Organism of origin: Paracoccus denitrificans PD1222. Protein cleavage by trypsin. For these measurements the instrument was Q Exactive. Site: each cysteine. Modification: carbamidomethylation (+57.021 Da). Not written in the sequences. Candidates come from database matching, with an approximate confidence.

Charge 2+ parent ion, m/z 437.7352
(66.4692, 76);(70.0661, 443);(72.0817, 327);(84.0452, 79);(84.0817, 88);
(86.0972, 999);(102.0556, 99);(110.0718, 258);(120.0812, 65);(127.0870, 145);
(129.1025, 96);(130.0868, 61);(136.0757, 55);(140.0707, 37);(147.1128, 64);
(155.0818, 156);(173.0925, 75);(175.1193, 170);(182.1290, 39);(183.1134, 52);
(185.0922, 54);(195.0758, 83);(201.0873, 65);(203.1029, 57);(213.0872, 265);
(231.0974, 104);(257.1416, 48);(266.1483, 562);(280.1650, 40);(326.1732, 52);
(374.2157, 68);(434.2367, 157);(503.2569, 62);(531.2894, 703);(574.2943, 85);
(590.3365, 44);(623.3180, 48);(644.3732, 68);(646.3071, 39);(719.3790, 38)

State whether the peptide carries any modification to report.
Negative.

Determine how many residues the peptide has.
It contains 8 residues.

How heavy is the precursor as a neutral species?
It is 873.456 Da, since (m/z − 1.00728) × 2 gives that value.

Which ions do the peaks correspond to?
175.1193 (y1 +R), 434.2367 (y4 +GTT), 531.2894 (y5 +P), 266.1483 (y5++), 644.3732 (y6 +L), 231.0974 (b2 +ET), 257.1416 (y5-H2O++), 213.0872 (b2-H2O), 326.1732 (b3-H2O), 102.0556 (a1), 203.1029 (a2), 127.0870 (PG-CO internal), 155.0818 (PG internal), 70.0661 (Imm-P), 84.0452 (Imm-E-H2O), 86.0972 (Imm-L/I)

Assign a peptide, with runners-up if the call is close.
ETLPGTTR 0.99